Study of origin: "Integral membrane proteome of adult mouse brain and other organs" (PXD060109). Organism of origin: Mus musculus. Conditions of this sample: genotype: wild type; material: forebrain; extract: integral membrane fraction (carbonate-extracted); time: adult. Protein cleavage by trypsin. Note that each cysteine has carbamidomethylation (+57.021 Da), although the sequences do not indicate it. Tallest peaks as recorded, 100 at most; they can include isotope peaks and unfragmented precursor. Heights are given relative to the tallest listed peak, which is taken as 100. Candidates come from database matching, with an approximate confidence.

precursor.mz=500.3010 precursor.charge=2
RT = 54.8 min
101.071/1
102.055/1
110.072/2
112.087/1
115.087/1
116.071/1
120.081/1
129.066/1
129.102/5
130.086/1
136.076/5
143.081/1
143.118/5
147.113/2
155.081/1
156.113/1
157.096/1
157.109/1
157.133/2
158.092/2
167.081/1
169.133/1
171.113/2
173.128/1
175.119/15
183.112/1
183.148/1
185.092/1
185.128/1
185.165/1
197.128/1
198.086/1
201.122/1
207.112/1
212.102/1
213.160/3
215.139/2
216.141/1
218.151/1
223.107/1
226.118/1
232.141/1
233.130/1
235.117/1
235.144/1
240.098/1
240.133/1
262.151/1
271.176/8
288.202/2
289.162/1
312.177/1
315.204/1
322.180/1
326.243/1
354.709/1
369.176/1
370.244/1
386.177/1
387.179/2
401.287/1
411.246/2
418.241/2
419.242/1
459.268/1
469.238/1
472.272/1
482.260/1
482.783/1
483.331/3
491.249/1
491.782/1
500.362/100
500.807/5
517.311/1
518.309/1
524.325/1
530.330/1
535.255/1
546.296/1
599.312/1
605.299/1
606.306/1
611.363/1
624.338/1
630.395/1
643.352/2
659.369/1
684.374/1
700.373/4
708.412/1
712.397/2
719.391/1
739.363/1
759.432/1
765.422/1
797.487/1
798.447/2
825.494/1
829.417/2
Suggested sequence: AIREELLR
Confidence: secure
Modifications: none | Calculated mass: 998.5873 Da | Share of listed intensity explained: 17% | Residues whose order the peaks leave open: A1-I2
What each peak is: 102.06 (imm(E)), 112.09 (imm(R-NH3)), 157.11 (y1-H2O), 157.13 (a2), 158.09 (y1-NH3), 175.12 (y1), 185.13 (b2), 271.18 (y2-NH3), 288.20 (y2), 401.29 (y3), 491.78 (p-NH3(2+)), 530.33 (y4), 599.31 (b5), 659.37 (y5), 712.40 (b6), 798.45 (y6-NH3)